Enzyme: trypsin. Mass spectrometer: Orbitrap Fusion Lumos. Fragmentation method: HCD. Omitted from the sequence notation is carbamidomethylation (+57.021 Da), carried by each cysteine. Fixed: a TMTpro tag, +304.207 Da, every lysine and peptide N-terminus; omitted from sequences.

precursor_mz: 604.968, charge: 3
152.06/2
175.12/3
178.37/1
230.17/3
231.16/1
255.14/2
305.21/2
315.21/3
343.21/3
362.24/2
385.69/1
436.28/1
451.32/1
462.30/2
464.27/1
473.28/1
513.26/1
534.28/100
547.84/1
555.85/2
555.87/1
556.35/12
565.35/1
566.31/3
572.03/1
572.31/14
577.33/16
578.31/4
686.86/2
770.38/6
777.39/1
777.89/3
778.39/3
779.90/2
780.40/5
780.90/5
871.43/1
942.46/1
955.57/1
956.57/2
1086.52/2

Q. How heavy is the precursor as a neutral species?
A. That works out to 1811.882 Da: (m/z − 1.00728) × 3.

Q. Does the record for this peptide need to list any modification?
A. Yes. Modification(s): phosphorylation on S3.

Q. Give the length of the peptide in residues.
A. It contains 14 residues.

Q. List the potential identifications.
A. RVS[+79.9663]GSATPNSEAPR, probability 0.98

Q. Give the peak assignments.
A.
- y1, 175.12
- b1++, 231.16
- y2-NH3, 255.14
- cleaved tag, 305.21
- b3-H3PO4++, 315.21
- y3, 343.21
- y7++, 385.69
- b7-H3PO4++, 473.28
- b7-H2O++, 513.26
- precursor-H3PO4+++, 572.31
- b11-H3PO4++, 686.86
- y7, 770.38
- y11, 1086.52

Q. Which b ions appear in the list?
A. b1.

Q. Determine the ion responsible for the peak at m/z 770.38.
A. m/z 770.38: y7, the last 7 residues (PNSEAPR), charge 1+.